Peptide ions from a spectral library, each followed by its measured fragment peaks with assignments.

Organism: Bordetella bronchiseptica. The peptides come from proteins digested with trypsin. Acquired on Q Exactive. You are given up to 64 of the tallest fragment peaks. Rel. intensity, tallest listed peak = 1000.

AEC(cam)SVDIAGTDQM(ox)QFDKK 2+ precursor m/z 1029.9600
'102.056','89' "immonium E"
'104.489','113'
'104.496','99'
'129.103','385' "y1-H2O"
'133.043','1000' "immonium C(cam)"
'147.113','159' "y1"
'157.061','132'
'173.092','239' "a2"
'175.118','103'
'201.087','556' "b2"
'201.123','115'
'220.076','93' "C(cam)S-CO internal"
'230.059','130' "C(cam)S-H2O internal"
'248.070','281' "C(cam)S internal"
'270.108','123'
'275.208','314' "y2"
'290.082','154' "EC(cam) internal"
'300.155','118' "DIA internal"
'302.135','177' "SVD internal"
'329.127','411' "C(cam)SV-H2O internal"
'339.132','327'
'347.140','181' "C(cam)SV internal"
'357.141','406'
'361.118','604' "b3"
'369.176','161'
'390.233','178' "y3"
'417.988','106'
'430.138','247' "b4-H2O"
'448.150','229' "b4"
'462.166','759' "C(cam)SVD internal"
'501.215','101'
'519.225','125' "a5"
'529.209','228' "b5-H2O"
'537.302','187' "y4"
'547.212','115' "b5"
'644.239','118' "b6-H2O"
'662.249','397' "b6"
'665.357','113' "y5"
'677.257','94'
'747.329','92' "a7"
'748.402','85' "y6-CH4SO"
'757.319','100' "b7-H2O"
'775.332','132' "b7"
'846.367','95' "b8"
'876.461','122' "y7-CH4SO"
'923.427','99' "y7-NH3"
'940.451','180' "y7"
'991.485','133' "y8-CH4SO"
'1046.561','125'
'1055.484','141' "y8"
'1092.533','89' "y9-CH4SO"
'1149.551','528' "y10-CH4SO"
'1156.525','87' "y9"
'1203.571','84'
'1213.550','513' "y10"
'1220.597','568' "y11-CH4SO"
'1221.585','225'
'1284.587','604' "y11"
'1286.570','96'
'1333.683','257' "y12-CH4SO"
'1397.675','176' "y12"
'1448.711','246' "y13-CH4SO"
'1512.708','358' "y13"
'1547.747','120'
Match probability: 99%

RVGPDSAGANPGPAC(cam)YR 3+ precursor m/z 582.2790
'101.072','228'
'102.055','145'
'104.053','274'
'110.072','792'
'112.088','115' "immonium R-NH3"
'115.087','131'
'120.081','374'
'127.087','148'
'129.066','128'
'129.103','1000'
'130.087','245'
'136.076','904' "immonium Y"
'138.056','86'
'141.066','91'
'141.102','156'
'143.118','163'
'147.113','368'
'155.082','190'
'157.109','77' "y1-H2O"
'157.134','96'
'158.093','84' "y1-NH3"
'159.114','111'
'169.097','134'
'171.113','114'
'175.119','675' "y1"
'181.097','93'
'185.092','81'
'185.129','90'
'185.165','93'
'186.088','83'
'187.109','97'
'200.103','101' "AGA internal"
'204.135','88'
'212.104','76'
'213.087','78'
'218.150','82'
'235.071','104'
'235.123','77'
'240.133','107'
'246.156','178'
'273.135','136'
'288.203','292'
'301.129','169'
'456.292','108'
'476.266','78'
'483.190','96'
'518.312','115'
'525.278','149' "b5"
'579.320','86'
'612.316','85' "b6"
'647.295','81'
'666.298','310' "y5"
'667.310','160'
'723.332','202' "y6"
'734.333','176'
'740.366','151' "b8"
'743.375','92'
'766.361','115'
'783.408','98' "a9"
'811.408','169' "b9"
'812.401','99'
'820.374','329' "y7"
'898.465','82'
'925.444','192' "b10"
Match probability: 99%